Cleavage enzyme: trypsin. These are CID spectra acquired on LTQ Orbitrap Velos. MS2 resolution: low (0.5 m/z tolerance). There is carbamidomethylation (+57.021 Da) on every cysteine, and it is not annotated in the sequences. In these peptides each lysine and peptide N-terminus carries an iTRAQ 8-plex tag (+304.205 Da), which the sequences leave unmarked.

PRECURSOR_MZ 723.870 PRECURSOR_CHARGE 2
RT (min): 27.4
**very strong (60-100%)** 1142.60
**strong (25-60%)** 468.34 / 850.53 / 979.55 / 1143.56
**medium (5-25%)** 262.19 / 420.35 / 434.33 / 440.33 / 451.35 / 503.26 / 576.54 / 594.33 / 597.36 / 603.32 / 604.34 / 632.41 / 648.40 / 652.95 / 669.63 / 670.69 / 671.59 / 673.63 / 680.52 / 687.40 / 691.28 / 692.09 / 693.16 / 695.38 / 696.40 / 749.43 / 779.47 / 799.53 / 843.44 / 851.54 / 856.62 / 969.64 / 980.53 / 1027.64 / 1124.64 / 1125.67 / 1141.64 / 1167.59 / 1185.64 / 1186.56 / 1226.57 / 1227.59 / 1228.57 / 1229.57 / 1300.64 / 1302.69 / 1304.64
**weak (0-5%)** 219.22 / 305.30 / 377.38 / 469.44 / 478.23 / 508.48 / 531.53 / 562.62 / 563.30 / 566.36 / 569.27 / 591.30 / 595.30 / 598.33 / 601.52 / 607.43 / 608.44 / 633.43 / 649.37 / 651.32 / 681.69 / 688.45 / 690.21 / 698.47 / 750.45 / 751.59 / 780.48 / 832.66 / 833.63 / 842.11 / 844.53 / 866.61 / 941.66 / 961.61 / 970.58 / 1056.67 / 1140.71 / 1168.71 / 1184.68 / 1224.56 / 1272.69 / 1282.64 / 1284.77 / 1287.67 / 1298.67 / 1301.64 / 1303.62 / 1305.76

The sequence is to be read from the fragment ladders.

Precursor m/z = 723.870, charge = 2+, neutral mass = 1445.725 Da.

y-ion series, C-terminus onward, starting at 19.018 (water plus a proton):
y2 262.19: +243.17 = a gap, perhaps D + Q, or E + N, or G + W, or R + S
y4 478.23: +216.04 = a gap, perhaps D + T, or E + S
y5 591.30: +113.07 = L/I
y6 648.40: +57.10 = G
y7 749.43: +101.03 = T
y8 850.53: +101.10 = T
y9 979.55: +129.02 = E
Taking the last y ion from MH+ leaves 467.18 = Y with the terminal +304.21

Start at 1.007 (a proton) and follow the b series from the N-terminus:
b1 468.34: +467.33 = Y with the terminal +304.21
b2 597.36: +129.02 = E
b3 698.47: +101.11 = T
b4 799.53: +101.06 = T
b5 856.62: +57.09 = G
b6 969.64: +113.02 = L/I
b7 1056.67: +87.03 = S
b8 1185.64: +128.97 = E
b9 1272.69: +87.05 = S
The whole peptide (MH+ - H2O) lies 156.03 above the last b ion, matching R

Sequence matched: YETTGLSESR (theoretical mass 1445.730 Da). These steps cannot tell L from I.

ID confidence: confident, 99%
Annotated peaks: y9 at 979.55 | y8 at 850.53 | b1 at 468.34 | y2 at 262.19 | b2 at 597.36 | y9 isotope at 980.53 | b8 at 1185.64 | y8 isotope at 851.54 | y6 at 648.40 | y7 at 749.43 | b6 at 969.64 | a1 at 440.33 | b8 isotope at 1186.56 | b5 at 856.62 | b8-H2O at 1167.59 | b4 at 799.53 | y4 at 478.23 | y9-H2O at 961.61 | b6 isotope at 970.58 | b1 isotope at 469.44 | y5 at 591.30 | y6 isotope at 649.37 | b2 isotope at 598.33 | y7 isotope at 750.45 | b9 at 1272.69 | b3 at 698.47 | b8-H2O isotope at 1168.71 | b7 at 1056.67